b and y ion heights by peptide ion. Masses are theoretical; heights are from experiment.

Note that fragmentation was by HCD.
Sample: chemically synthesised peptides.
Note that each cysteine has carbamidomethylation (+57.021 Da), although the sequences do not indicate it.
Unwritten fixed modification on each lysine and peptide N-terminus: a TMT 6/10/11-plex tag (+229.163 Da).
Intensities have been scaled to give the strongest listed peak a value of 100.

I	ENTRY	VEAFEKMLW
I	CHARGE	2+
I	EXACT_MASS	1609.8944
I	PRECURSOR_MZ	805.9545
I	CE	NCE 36
mz;Abundance;label
205.097;15;y1
329.239;54;b1
458.281;47;b2
529.318;46;b3
581.847;85;b6++
647.367;100;b7++
676.387;28;b4
703.910;62;b8++
805.429;81;b5
935.522;18;y5
1082.591;27;y6
1153.628;33;y7
1282.670;50;y8

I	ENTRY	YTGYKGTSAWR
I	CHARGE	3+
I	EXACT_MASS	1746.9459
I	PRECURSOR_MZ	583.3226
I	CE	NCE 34
mz;Abundance;label
175.119;100;y1
361.198;5;y2
393.234;25;b1
432.235;4;y3
494.281;9;b2
517.801;8;y7++
519.267;5;y4
536.316;30;b5++
551.303;9;b3
564.826;13;b6++
599.333;8;y8++
615.350;21;b7++
627.843;25;y9++
658.866;48;b8++
677.337;10;y6
678.367;43;y10++
694.385;87;b9++
714.366;3;b4
787.424;38;b10++

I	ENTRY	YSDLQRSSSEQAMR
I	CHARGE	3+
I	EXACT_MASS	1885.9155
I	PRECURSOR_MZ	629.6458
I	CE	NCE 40
mz;Abundance;label
175.119;62;y1
306.159;6;y2
377.197;9;y3
393.234;10;b1
480.266;10;b2
496.772;7;b6++
505.255;19;y4
526.251;2;y9++
540.288;2;b7++
583.804;4;b8++
590.280;2;y10++
595.292;100;b3
627.320;8;b9++
634.298;8;y5
646.822;59;y11++
691.841;34;b10++
704.336;4;y12++
708.377;19;b4
721.330;13;y6
747.852;8;y13++
755.870;29;b11++
791.389;13;b12++
808.362;18;y7
836.435;9;b5
856.909;9;b13++
895.394;28;y8